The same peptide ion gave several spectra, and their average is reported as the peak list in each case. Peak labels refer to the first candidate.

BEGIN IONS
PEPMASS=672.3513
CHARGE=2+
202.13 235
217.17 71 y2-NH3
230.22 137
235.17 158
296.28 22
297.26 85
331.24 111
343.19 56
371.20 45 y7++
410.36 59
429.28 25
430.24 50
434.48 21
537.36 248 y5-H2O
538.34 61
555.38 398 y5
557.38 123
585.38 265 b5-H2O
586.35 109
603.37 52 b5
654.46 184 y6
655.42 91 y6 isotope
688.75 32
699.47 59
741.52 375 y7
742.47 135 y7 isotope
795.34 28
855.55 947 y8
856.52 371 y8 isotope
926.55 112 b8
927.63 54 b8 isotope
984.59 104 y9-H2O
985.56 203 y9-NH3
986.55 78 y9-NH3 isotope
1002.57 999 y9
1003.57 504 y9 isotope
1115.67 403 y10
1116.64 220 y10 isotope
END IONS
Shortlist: {"DILFNSVHPSSK": 0.99}
Elemental formula: C60H94N16O19
Calculated monoisotopic mass: 1342.6881 Da
Matched intensity: 81%
Bonds covered: 7 of 11
Residues the ladder does not order: D1-I2, P9-K12

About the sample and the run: Source organism: Zea mays. Fragmentation mode: HCD. Fragments were measured at unit resolution, so match them within 0.5 m/z.